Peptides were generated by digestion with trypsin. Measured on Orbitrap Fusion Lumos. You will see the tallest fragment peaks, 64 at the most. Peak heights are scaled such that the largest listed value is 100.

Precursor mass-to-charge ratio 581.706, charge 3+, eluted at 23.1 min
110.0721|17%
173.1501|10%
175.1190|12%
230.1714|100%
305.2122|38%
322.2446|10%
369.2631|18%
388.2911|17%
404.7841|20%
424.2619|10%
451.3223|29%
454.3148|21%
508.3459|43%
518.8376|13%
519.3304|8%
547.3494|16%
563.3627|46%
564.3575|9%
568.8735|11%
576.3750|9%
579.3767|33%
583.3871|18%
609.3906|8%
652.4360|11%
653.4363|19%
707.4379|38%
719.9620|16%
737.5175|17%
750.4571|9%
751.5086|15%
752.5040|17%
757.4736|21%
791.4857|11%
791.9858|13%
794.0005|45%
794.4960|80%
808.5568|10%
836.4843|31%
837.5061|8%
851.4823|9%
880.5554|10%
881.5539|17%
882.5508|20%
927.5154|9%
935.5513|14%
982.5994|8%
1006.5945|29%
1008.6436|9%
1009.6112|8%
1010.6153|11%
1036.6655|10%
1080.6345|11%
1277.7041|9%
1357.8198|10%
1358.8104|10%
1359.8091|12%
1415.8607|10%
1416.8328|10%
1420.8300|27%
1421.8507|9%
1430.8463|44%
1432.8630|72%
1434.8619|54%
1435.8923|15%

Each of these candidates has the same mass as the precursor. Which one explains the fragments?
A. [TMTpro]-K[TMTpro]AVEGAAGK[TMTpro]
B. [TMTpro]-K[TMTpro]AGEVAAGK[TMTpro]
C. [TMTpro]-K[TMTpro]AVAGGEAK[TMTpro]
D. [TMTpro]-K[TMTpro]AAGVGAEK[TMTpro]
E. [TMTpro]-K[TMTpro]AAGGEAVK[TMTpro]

Option A. Matched ions (b and y): 15 for A, 10 for B, 9 for C, 7 for D and 8 for E.

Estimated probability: 99%
Assigned peaks: 451.3223 y1, 508.3459 y2, 579.3767 y3, 707.4379 y5, 836.4843 y6, 935.5513 y7, 1006.5945 y8, 737.5175 b1, 369.2631 b1++, 808.5568 b2, 404.7841 b2++, 454.3148 b3++, 1036.6655 b4, 518.8376 b4++, 547.3494 b5++